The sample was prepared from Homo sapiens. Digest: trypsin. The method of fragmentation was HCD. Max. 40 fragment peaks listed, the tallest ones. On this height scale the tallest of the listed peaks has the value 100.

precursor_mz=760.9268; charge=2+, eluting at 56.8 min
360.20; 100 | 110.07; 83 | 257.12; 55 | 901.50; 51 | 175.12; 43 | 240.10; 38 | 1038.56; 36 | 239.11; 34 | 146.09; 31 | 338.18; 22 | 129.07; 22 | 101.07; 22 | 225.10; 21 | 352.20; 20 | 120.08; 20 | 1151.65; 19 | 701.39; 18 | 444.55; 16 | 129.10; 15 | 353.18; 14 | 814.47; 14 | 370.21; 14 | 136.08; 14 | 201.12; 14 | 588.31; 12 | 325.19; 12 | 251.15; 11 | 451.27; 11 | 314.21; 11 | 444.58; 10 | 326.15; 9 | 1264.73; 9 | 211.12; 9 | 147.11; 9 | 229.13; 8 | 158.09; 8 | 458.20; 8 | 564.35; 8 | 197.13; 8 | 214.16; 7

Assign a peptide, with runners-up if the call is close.
#1 QQILHSIIIDGQR, almost certain, 99%

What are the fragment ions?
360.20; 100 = y3 | 110.07; 83 = imm H | 257.12; 55 = b2 | 901.50; 51 = y8 | 175.12; 43 = y1 | 240.10; 38 = b2-NH3 | 1038.56; 36 = y9 | 239.11; 34 = b2-H2O | 146.09; 31 = ? | 338.18; 22 = int LHS | 129.07; 22 = ? | 101.07; 22 = a1 | 225.10; 21 = int HS | 352.20; 20 = b3-H2O | 120.08; 20 = ? | 1151.65; 19 = y10 | 701.39; 18 = y6 | 444.55; 16 = ? | 129.10; 15 = ? | 353.18; 14 = b3-NH3 | 814.47; 14 = y7 | 370.21; 14 = b3 | 136.08; 14 = ? | 201.12; 14 = int SI | 588.31; 12 = y5 | 325.19; 12 = ? | 251.15; 11 = int LH | 451.27; 11 = int ILHS | 314.21; 11 = int SII | 444.58; 10 = ? | 326.15; 9 = ? | 1264.73; 9 = y11 | 211.12; 9 = ? | 147.11; 9 = ? | 229.13; 8 = a2 | 158.09; 8 = y1-NH3 | 458.20; 8 = y4-NH3 | 564.35; 8 = ? | 197.13; 8 = ? | 214.16; 7 = ?